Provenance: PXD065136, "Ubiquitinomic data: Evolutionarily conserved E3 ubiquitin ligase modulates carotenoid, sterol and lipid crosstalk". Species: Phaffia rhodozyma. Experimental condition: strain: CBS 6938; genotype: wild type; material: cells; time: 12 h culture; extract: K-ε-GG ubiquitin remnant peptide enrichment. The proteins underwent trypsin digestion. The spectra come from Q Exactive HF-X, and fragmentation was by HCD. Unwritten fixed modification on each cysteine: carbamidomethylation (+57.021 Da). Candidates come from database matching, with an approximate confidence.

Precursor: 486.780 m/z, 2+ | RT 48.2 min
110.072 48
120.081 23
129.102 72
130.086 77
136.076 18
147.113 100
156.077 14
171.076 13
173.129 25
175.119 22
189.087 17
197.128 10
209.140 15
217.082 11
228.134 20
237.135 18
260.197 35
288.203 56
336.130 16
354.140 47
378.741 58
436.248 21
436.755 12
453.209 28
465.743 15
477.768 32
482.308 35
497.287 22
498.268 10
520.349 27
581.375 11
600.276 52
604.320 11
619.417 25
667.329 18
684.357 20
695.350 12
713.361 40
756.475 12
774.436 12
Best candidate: TDHVFLIK
Conf.: firm
Bonds covered: 6 of 7; From protein: Uncharacterized protein (A0A0F7SSD1); Position in protein: 695-702; Order not shown by the fragments: T1-D2
Labelled peaks: imm(H) 110.072, imm(F) 120.081, y(1)-H2O 129.102, y(1)-NH3 130.086, y(1) 147.113, a(2) 189.087, HV-CO internal 209.140, b(2) 217.082, HV internal 237.135, y(2) 260.197, b(3)-H2O 336.130, b(3) 354.140, y(6)^2 378.741, b(4) 453.209, HVFL internal 497.287, y(4) 520.349, b(5) 600.276, y(5) 619.417, b(6)-H2O 695.350, b(6) 713.361, y(6) 756.475